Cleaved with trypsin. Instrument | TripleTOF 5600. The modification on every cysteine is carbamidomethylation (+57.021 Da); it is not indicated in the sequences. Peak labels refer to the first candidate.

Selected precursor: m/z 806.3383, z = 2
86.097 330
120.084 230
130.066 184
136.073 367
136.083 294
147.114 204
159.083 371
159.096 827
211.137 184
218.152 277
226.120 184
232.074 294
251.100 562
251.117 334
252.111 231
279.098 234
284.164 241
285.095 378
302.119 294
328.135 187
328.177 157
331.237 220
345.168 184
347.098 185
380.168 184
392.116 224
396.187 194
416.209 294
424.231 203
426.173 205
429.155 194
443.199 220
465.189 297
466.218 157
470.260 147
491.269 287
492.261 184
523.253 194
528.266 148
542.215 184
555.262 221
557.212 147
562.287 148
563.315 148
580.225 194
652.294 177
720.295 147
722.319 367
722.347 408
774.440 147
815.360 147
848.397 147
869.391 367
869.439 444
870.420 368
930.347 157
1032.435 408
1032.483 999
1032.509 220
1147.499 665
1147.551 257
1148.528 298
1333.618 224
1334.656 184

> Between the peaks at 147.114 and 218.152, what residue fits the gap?
Delta = 71.038; match: alanine (A) (residue mass 71.037).

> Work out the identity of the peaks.
y1 (147.114); y2 (218.152); y3 (331.237); y4 (491.269); y6 (722.347); y8 (1032.483); y9 (1147.499); b2 (279.098); b3 (465.189); a2 (251.100); int. DYF (426.173); int. YFCA (542.215); Imm-L/I (86.097); Imm-F (120.084); Imm-W (159.096)

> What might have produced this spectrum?
- DYWDYFCACLAK (high, 99%)

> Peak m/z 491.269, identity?
That's y4 at m/z 491.269, in other words the last 4 residues (CLAK), charge 1+.

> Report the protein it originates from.
FYVE and coiled-coil domain-containing protein 1 (FYCO1, Q9BQS8), residues 69 to 80.